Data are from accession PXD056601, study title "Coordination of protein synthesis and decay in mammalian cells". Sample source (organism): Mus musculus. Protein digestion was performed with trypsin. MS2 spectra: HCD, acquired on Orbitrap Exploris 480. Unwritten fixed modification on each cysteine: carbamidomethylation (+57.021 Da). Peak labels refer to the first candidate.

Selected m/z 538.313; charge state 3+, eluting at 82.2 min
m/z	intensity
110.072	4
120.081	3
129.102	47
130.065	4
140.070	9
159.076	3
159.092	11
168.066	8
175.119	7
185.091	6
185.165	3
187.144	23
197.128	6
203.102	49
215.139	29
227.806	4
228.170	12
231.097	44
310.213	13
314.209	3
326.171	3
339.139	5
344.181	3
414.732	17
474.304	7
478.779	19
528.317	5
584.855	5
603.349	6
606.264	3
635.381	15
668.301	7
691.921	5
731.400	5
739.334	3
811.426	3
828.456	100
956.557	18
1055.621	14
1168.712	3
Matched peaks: {"175.12": "y1", "474.30": "y4", "603.35": "y5", "731.40": "y6", "828.46": "y7", "414.73": "y7^2+", "956.56": "y8", "478.78": "y8^2+", "1055.62": "y9", "528.32": "y9^2+", "1168.71": "y10", "584.86": "y10^2+", "635.38": "y11^2+", "691.92": "y12^2+", "231.10": "b2", "344.18": "b3", "811.43": "y7-NH3", "326.17": "b3-H2O", "203.10": "a2", "187.14": "IT-CO internal", "197.13": "IT-H2O internal", "215.14": "IT internal", "228.17": "VK internal", "314.21": "TIV internal"}
Putative peptide: TEITIVKPQESVLR (confidence 0.99)
Formula: C71H125N19O23; Monoisotopic mass: 1611.9196 Da; Explained intensity: 75%; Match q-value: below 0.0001; Order not shown by the fragments: T1-E2, S11-L13